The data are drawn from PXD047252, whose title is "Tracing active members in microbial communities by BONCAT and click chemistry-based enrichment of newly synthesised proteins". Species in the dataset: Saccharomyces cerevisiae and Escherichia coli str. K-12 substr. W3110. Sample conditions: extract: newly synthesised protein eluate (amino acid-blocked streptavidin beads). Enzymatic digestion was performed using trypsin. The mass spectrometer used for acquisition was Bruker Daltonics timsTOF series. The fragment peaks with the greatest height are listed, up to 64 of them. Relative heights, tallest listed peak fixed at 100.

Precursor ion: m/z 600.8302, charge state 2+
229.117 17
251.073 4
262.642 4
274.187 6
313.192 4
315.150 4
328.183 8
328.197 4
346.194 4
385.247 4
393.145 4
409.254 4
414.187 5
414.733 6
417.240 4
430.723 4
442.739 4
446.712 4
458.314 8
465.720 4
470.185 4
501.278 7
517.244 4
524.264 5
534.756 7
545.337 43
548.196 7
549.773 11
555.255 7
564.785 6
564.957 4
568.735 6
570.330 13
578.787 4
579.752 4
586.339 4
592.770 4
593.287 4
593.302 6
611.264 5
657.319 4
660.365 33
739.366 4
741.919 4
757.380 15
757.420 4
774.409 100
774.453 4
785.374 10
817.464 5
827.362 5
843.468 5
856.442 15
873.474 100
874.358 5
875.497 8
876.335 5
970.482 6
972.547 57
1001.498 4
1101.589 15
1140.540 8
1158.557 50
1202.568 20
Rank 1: VEVVNDSALVR
Assignment confidence: secure
Formula: C51H89N15O18; Precursor mass error: -4.3 ppm; Share of listed intensity explained: 56%; Measured neutral mass: 1199.646 Da
Peak annotations:
274.187	y2 +VR
545.337	y5 +SAL
660.365	y6 +D
774.409	y7 +N
873.474	y8 +V
972.547	y9 +V
1101.589	y10 +E
229.117	b2 +VE
328.183	b3 +V
757.380	y7-NH3
856.442	y8-NH3
524.264	b5-NH3